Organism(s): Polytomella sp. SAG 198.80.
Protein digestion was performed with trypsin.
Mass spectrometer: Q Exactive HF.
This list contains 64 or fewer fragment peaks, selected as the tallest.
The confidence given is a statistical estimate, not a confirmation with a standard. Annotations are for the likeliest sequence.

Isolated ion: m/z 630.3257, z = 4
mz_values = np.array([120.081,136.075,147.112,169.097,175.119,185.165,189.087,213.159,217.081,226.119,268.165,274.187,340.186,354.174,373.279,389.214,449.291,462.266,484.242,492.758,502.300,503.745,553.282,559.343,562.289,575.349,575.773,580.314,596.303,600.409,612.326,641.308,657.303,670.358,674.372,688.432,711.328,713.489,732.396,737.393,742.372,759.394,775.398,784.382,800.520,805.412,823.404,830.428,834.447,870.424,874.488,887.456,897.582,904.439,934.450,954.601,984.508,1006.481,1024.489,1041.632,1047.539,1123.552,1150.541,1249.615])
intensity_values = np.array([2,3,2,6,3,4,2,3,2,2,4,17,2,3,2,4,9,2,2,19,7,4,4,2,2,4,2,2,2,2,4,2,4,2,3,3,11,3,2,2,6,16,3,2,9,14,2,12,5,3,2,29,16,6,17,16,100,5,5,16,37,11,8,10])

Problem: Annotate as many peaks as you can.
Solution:
| m/z | ion |
|---|---|
| 136.075 | imm Y |
| 169.097 | PA internal |
| 175.119 | y1 |
| 226.119 | PGA internal |
| 268.165 | VPA internal |
| 274.187 | y2 |
| 340.186 | PLE internal |
| 354.174 | PGAQ internal |
| 389.214 | y3 |
| 484.242 | b5 |
| 492.758 | y9 2+ |
| 502.300 | y4 |
| 575.773 | b10-H2O 2+ |
| 596.303 | PGAQEI internal |
| 742.372 | y6-NH3 |
| 759.394 | y6 |
| 775.398 | b7 |
| 830.428 | y7 |
| 870.424 | y8-NH3 |
| 887.456 | y8 |
| 904.439 | b8 |
| 984.508 | y9 |
| 1150.541 | b10-H2O |
| 1249.615 | b11-H2O |

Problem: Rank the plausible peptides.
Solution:
* GSPLEKYEYTVPAVPGAQEIDVR (0.99)

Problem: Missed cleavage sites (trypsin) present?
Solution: Count: 1. Location: after K6.

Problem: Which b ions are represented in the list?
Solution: b5, b7 and b8.